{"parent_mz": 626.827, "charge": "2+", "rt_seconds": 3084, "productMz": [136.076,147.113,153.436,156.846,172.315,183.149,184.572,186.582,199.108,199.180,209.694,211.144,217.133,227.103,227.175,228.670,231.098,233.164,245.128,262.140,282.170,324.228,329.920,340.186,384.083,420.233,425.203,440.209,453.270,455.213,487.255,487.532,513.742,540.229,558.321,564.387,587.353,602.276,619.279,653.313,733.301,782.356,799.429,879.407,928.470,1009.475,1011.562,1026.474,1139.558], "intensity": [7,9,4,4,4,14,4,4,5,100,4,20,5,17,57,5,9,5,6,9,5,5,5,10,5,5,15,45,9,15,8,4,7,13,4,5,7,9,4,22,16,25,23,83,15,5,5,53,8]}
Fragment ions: 147.113 = y1, 262.140 = y2, 425.203 = y3, 540.229 = y4, 653.313 = y5, 782.356 = y6, 879.407 = y7, 440.209 = y7^2+, 1026.474 = y8, 513.742 = y8^2+, 1139.558 = y9, 227.175 = b2, 199.180 = a2, 199.108 = int(PE-CO), 217.133 = int(FP-CO), 227.103 = int(PE), 245.128 = int(FP), 340.186 = int(PEI), 455.213 = int(PEID), 487.255 = int(IFPE), 733.301 = int(PEIDYD), 136.076 = imm. Y
Suggested sequence: IIFPEIDYDK [near certain, 99%]
Mods: none; Molecular formula: C60H89N11O18; Peptide ends: one end was not made by the enzyme

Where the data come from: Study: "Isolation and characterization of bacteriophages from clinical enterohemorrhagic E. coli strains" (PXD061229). Sample conditions: organism: Escherichia phage; strain: phi296; material: CsCl-purified phage particles; shiga toxin gene: absent. Enzyme used for proteolysis: trypsin. Fragmentation was carried out by HCD, with Orbitrap Fusion Lumos as the instrument.